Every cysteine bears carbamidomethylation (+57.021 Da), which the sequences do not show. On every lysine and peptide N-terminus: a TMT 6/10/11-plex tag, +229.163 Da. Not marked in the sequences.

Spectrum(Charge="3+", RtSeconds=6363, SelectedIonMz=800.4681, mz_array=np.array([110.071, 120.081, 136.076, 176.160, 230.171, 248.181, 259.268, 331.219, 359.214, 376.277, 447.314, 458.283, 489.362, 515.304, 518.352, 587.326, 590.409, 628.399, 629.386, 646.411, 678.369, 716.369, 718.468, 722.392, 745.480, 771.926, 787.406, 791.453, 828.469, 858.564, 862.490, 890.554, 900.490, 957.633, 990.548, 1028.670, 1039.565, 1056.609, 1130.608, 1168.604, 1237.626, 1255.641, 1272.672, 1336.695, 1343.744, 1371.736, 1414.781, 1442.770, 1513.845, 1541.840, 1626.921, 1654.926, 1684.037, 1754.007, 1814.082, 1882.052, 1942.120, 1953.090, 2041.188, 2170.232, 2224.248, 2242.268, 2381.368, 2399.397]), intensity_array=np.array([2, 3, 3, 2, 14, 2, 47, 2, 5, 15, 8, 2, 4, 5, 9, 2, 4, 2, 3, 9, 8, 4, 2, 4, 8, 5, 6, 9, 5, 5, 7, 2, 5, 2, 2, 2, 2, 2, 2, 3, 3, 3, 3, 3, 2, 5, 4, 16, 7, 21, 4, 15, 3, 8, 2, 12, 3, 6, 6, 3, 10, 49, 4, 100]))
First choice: EVEEALRESVAVIVQAAK
Confidence: 0.99
Molecular formula: C100[13C]8H185N25[15N]2O33 | Theoretical neutral mass: 2398.3837 Da | Matched intensity: 63% | Bonds covered: 15 of 17 | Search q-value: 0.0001 | Protein's organism: Bacillus subtilis | Observed mass: 2398.382 Da
Annotation:
230.17 cleaved tag
331.22 a1
359.21 b1
376.28 y1
447.31 y2
458.28 b2
518.35 y3
587.33 b3
628.40 y4-H2O
629.39 y4-NH3
646.41 y4
716.37 b4
745.48 y5
787.41 b5
858.56 y6
900.49 b6
957.63 y7
1028.67 y8
1039.57 b7-NH3
1168.60 b8-NH3
1255.64 b9-NH3
1272.67 b9
1343.74 a10
1371.74 b10
1414.78 a11
1442.77 b11
1513.85 a12
1541.84 b12
1626.92 a13
1654.93 b13
1684.04 y14
1754.01 b14
1882.05 b15
1942.12 y16
1953.09 b16
2041.19 y17
2399.40 precursor
Likely interfering peptide: GIDYLAQGTLYTDIIESGTATAQTIK, 4+, precursor 801.19. Ions: y2 489.36, b3 515.30, y3 590.41, b4 678.37, y4 718.47, b5 791.45, b6 862.49, y6 890.55, b7 990.55

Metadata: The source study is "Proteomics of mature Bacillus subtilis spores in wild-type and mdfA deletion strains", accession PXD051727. The sample material stems from Bacillus subtilis PY79. Sample details: strain: PY79; material: mature spores; extract: high pH reversed-phase peptide fraction; fraction: 5. Cleavage enzyme: trypsin. The measurements were made on Orbitrap Fusion.